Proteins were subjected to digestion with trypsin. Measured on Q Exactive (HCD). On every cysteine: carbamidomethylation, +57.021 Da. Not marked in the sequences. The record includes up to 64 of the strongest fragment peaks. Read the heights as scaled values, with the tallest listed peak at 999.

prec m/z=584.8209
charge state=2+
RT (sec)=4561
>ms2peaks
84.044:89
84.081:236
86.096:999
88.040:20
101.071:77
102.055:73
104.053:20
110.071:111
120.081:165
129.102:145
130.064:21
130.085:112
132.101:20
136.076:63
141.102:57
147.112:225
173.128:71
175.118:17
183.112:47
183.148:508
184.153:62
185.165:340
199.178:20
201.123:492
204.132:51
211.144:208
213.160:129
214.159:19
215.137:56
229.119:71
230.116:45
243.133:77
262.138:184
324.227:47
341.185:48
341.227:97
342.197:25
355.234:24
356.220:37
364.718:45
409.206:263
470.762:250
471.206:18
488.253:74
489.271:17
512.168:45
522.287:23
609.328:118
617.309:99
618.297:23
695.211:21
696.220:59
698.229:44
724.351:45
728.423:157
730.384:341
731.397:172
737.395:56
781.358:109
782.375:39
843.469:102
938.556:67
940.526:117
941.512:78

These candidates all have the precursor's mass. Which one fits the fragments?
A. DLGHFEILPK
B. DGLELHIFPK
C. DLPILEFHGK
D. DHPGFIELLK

Pick C, DLPILEFHGK. Matched b and y ions per candidate: 4 for A, 1 for B, 9 for C and 1 for D.

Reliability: 99%
Fragment annotation: 84.044 (immonium E-H2O); 84.081 (immonium K-NH3); 86.096 (immonium L/I); 88.040 (a1); 102.055 (immonium E); 110.071 (immonium H); 120.081 (immonium F); 129.102 (y1-H2O); 130.085 (y1-NH3); 147.112 (y1); 183.148 (internal LP-CO); 184.153 (internal LP-CO 13C); 201.123 (a2); 204.132 (y2); 211.144 (internal LP); 215.137 (internal LE-CO); 229.119 (b2); 243.133 (internal LE); 324.227 (internal LPI); 470.762 (y8^2); 488.253 (y4); 617.309 (y5); 730.384 (y6); 737.395 (internal PILEFH); 843.469 (y7); 940.526 (y8)